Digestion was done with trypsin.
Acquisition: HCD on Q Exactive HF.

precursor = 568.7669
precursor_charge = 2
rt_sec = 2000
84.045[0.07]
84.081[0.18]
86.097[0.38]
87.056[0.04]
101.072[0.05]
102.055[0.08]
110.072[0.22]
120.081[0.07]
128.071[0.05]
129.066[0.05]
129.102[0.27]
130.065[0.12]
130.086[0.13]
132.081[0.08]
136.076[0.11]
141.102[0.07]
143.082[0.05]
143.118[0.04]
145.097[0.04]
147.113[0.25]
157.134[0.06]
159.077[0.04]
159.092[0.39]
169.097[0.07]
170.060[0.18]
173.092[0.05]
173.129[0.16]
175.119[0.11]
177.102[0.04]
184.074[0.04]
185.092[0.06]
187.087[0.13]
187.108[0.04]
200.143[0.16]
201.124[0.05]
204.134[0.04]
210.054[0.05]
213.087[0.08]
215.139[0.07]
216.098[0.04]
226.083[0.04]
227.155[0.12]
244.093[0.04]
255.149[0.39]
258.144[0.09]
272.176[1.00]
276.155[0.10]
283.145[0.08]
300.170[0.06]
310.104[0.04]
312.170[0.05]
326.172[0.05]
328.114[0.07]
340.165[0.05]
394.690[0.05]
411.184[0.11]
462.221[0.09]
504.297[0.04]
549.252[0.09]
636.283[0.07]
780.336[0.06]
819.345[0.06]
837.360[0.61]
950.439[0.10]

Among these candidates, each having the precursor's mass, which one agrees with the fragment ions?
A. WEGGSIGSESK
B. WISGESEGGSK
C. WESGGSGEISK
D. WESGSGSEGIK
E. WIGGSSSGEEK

Selected: E, WIGGSSSGEEK. Series b and y, matched ions: 2 for A, 4 for B, 2 for C, 2 for D and 9 for E.

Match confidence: 99%
Matched peaks:
| m/z | ion |
|---|---|
| 272.176 | a2 |
| 837.360 | y9 |
| 159.092 | imm(W) |
| 86.097 | imm(L/I) |
| 129.102 | y1-H2O |
| 147.113 | y1 |
| 84.081 | imm(K-NH3) |
| 130.086 | y1-NH3 |
| 276.155 | y2 |
| 950.439 | y10 |
| 462.221 | y4 |
| 549.252 | y5 |
| 258.144 | y2-H2O |
| 102.055 | imm(E) |
| 636.283 | y6 |
| 84.045 | imm(E-H2O) |
| 780.336 | y8 |
| 300.170 | b2 |
| 819.345 | y9-H2O |